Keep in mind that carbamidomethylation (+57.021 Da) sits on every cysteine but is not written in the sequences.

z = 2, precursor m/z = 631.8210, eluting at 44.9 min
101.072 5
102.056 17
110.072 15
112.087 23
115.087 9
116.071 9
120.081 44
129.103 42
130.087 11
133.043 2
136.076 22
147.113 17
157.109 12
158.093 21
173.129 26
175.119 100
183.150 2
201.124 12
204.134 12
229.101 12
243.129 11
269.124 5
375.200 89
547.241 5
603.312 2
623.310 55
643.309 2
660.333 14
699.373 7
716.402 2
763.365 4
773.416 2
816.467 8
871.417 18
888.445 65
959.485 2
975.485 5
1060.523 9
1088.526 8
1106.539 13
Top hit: RMCVLLDAER - 0.99
PTMs: only the fixed ones
Calculated monoisotopic mass: 1261.6271 Da
Mass error: +0.3 ppm
Intensity explained: 63%
Bonds covered: 8 of 9
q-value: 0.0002
Assignments:
y(1) 175.12
y(3) 375.20
b(7) 888.45
prec-NH3++ 623.31
imm. R-NH3 112.09
y(1)-NH3 158.09
b(7)-NH3 871.42
imm. E 102.06
b(5) 660.33
y(9) 1106.54
y(1)-H2O 157.11
b(9) 1088.53
y(6)-NH3 699.37
y(8) 975.49
b(4) 547.24
b(6) 773.42
y(5) 603.31
imm. C(cam) 133.04
b(5)-NH3 643.31
y(6) 716.40
b(8) 959.49

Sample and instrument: Material from Arabidopsis thaliana was analysed. Sample details: strain: Col-0; material: roots; treatment: naphthyl acetic acid; dose: 5 µM; time: 3 days after treatment (17 days growth); medium: 0.3x Murashige and Skoog, 1% sucrose, liquid; extract: anti-GFP co-immunoprecipitation of crosslinked microsomes. The proteins had been digested by trypsin. The instrument was Q Exactive.